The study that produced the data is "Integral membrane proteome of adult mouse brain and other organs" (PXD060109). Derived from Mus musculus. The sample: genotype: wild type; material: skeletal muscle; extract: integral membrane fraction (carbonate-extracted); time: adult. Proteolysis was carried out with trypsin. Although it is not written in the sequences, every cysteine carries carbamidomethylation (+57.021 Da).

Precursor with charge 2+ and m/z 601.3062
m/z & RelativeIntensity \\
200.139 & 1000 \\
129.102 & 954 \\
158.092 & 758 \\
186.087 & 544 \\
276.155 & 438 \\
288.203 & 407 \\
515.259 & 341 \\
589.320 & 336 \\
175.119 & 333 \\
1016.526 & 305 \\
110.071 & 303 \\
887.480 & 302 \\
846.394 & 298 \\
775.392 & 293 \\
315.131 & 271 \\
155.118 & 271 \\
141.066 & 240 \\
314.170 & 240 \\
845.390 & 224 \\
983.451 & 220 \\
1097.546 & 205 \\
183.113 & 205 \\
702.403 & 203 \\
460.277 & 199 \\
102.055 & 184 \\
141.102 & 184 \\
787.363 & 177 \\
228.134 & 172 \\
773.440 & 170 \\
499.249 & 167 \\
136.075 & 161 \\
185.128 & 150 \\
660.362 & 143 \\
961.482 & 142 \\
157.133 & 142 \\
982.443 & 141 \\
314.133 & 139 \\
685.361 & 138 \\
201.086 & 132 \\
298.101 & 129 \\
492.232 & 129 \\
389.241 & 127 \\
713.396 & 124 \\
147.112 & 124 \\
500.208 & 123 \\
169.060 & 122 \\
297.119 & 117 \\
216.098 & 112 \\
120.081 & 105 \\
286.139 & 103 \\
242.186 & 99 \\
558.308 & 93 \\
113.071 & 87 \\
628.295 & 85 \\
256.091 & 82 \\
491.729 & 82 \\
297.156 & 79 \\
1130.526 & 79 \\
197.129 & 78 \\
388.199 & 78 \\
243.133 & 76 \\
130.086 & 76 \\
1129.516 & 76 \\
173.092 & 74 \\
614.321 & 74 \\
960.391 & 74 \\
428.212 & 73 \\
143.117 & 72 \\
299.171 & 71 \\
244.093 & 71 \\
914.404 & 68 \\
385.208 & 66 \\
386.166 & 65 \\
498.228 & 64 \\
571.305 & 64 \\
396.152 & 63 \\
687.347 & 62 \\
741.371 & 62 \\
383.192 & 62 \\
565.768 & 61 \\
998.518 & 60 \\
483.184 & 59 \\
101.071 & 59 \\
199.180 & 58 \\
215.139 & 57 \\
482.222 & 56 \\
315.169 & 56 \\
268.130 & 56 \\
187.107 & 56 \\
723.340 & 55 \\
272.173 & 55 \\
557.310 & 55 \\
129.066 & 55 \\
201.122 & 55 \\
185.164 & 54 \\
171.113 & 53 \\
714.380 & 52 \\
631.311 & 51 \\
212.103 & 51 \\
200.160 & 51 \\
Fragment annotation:
y2	276.16
y3	389.24
y4	460.28
y5	589.32
y6	702.40
y7	773.44
y8	887.48
y9	1016.53
b2	186.09
b3	315.13
b5	500.21
y5-H2O	571.31
y9-H2O	998.52
b2-NH3	169.06
b3-H2O	297.12
b3-NH3	298.10
b5-NH3	483.18
a2	158.09
int. NAI	299.17
int. AIE	314.17
int. AIEA	385.21
int. AENA	386.17
int. ENAI	428.21
E immonium	102.06
Peptide: NAENAIEALKE 99%
Modified residues: none
Formula: C50H84N14O20
Precursor error: -0.7 ppm
Bond coverage: 8 of 10
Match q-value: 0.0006
Observed mass: 1200.598 Da
Peptide ends: one end was not made by the enzyme
Order taken from the database: N1-A2, K10-E11